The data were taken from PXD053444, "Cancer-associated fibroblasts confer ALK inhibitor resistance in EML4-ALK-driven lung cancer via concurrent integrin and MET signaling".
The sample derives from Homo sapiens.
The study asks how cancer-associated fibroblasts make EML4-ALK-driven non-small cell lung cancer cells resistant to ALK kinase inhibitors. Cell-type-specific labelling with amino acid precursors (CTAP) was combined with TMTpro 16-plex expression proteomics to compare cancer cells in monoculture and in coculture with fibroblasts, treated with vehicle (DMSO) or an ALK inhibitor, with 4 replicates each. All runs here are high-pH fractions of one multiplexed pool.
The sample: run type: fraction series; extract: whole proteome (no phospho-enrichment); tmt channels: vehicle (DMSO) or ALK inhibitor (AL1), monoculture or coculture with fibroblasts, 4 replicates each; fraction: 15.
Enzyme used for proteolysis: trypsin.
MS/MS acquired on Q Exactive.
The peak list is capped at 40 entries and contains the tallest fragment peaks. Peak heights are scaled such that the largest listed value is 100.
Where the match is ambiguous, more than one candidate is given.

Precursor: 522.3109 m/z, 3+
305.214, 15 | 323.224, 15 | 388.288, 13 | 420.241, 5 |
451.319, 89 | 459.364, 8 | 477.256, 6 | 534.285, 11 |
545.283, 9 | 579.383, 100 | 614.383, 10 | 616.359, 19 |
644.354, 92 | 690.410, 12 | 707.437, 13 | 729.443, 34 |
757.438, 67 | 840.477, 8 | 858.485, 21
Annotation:
y3 579.383
b6 644.354
y1 451.319
b7 757.438
a7 729.443
b8 858.485
a6 616.359
intact tag 305.214
y4 707.437
y4-NH3 690.410
b5 545.283
b8-H2O 840.477
Proposed peptide: MRVTGVITQGAK(tmtpro)
Conf.: 0.99
Close rivals: none
Modified residues: a TMTpro tag on K12; Bond coverage: 6 of 11; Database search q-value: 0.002; Protein: EGF-like repeat and discoidin I-like domain-containing protein 3 (EDIL3, O43854); Position in protein: 224-235; Protein's organism: Homo sapiens